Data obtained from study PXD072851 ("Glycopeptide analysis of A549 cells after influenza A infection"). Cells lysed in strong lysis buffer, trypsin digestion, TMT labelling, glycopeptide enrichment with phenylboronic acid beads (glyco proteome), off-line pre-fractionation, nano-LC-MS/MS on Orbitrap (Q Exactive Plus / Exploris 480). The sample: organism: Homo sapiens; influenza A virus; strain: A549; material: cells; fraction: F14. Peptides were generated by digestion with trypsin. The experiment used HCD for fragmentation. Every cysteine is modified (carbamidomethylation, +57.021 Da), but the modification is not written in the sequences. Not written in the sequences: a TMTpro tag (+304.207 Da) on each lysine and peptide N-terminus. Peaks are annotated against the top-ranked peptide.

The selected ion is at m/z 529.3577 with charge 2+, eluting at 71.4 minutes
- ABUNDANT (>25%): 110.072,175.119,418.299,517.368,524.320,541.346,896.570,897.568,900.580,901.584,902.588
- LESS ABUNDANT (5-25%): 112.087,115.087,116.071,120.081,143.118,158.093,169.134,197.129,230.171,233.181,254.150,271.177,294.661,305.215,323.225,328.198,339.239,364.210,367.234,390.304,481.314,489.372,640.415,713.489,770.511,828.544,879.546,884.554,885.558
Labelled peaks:
m/z 112.087: imm(R-NH3)
m/z 158.093: y1-NH3+
m/z 175.119: y1+
m/z 254.150: int(PVG)
m/z 271.177: y5++
m/z 305.215: whole tag
m/z 328.198: y3-NH3+
m/z 367.234: int(PVGL)
m/z 390.304: a1+
m/z 418.299: b1+
m/z 489.372: a2+
m/z 517.368: b2+
m/z 524.320: y5-NH3+
m/z 541.346: y5+
m/z 640.415: y6+
m/z 713.489: b4+
m/z 770.511: b5+
Best match: LVPVGLR
Match confidence: 95%
Modifications: only the fixed ones; Formula: C43[13C]7H89N11[15N]2O11; Matched intensity: 44%; Bond coverage: 5 of 6; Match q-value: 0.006; Protein's organism: Homo sapiens; Observed mass: 1056.701 Da